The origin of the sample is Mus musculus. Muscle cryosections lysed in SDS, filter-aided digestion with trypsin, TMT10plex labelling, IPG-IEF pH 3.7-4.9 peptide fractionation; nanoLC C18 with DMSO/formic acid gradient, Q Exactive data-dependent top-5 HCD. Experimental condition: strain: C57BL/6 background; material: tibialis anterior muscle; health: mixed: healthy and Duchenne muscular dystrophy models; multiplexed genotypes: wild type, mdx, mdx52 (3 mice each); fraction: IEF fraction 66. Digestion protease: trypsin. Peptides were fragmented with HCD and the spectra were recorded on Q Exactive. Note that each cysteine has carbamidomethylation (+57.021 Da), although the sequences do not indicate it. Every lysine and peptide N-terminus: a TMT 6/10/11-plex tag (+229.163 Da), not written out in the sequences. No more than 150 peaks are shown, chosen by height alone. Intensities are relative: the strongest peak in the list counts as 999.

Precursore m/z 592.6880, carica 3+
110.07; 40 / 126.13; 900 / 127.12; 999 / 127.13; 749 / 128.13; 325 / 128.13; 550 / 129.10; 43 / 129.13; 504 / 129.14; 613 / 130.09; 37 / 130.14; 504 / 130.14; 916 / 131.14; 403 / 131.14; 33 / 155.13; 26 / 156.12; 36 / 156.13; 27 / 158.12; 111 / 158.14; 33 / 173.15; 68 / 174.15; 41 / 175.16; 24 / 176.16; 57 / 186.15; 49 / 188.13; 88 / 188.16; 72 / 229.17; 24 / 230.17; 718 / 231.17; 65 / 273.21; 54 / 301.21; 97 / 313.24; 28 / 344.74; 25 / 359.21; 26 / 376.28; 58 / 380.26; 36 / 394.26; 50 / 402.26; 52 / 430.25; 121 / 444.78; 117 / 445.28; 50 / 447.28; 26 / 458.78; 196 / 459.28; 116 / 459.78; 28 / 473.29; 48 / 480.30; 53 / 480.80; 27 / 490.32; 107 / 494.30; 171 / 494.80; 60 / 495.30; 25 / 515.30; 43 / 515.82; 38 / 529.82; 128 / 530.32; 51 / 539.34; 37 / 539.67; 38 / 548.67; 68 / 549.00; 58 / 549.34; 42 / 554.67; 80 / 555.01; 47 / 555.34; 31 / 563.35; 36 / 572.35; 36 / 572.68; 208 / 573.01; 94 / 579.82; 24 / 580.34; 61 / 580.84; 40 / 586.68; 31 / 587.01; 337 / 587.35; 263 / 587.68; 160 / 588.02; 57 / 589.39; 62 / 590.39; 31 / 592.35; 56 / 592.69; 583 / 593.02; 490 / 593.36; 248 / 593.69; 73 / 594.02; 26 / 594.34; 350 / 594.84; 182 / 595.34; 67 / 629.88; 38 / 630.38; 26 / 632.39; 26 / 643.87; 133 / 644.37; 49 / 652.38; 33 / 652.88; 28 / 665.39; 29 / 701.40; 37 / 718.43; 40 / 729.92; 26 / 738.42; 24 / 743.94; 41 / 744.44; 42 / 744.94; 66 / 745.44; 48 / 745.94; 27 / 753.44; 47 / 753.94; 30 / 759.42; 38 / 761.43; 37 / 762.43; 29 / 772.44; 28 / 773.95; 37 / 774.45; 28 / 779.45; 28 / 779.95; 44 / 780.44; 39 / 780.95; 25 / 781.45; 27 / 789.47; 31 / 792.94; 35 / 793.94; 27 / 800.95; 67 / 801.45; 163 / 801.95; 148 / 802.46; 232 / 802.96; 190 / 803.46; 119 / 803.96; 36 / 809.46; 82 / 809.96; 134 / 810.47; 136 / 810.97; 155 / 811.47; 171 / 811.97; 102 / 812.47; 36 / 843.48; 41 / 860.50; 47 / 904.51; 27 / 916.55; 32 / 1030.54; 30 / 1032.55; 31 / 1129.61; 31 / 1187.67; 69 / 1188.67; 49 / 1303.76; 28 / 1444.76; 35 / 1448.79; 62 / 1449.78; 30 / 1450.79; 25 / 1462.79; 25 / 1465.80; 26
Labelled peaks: 490.32 = y2 +KN | 589.39 = y3 +V | 718.43 = y4 +E | 789.47 = y5 +A | 860.50 = y6 +A | 738.42 = y9++ +EKE | 301.21 = b1 +A | 430.25 = b2 +E | 394.26 = b3++ +K | 916.55 = b4 +E | 458.78 = b4++ | 494.30 = b5++ +A | 529.82 = b6++ +A | 1187.67 = b7 +E | 594.34 = b7++ | 643.87 = b8++ +V | 473.29 = y2-NH3 | 701.40 = y4-NH3 | 772.44 = y5-NH3 | 843.48 = y6-NH3 | 665.39 = y8-NH3++ | 729.92 = y9-NH3++ | 273.21 = a1 | 402.26 = a2 | 586.68 = precursor-H2O+++ | 587.01 = precursor-NH3+++ | 592.69 = precursor+++ | 230.17 = intact tag | 126.13 = reporter | 127.12 = reporter | 127.13 = reporter | 128.13 = reporter | 128.13 = reporter | 129.13 = reporter | 129.14 = reporter | 130.14 = reporter | 130.14 = reporter | 131.14 = reporter | 131.14 = reporter | 231.17 = intact tag isotope | 459.28 = b4++ isotope | 459.78 = b4++ 2nd isotope | 494.80 = b5++ isotope | 495.30 = b5++ 2nd isotope | 530.32 = b6++ isotope | 587.35 = precursor-NH3+++ isotope | 587.68 = precursor-NH3+++ 2nd isotope | 588.02 = precursor-NH3+++ 3rd isotope | 590.39 = y3 isotope | 593.02 = precursor+++ isotope | 593.36 = precursor+++ 2nd isotope | 593.69 = precursor+++ 3rd isotope | 594.84 = b7++ isotope | 595.34 = b7++ 2nd isotope | 644.37 = b8++ isotope | 1188.67 = b7 isotope
First choice: AEKEAAEVKN 99%
Calculated monoisotopic mass: 1775.0397 Da | Mass error: +1.4 ppm | Bond coverage: 8 of 9 | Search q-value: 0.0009 | From protein: Mitochondrial proton/calcium exchanger protein (Letm1, Q9Z2I0) | Residues: 729-738 | Protein's organism: Mus musculus | Order taken from the database: K9-N10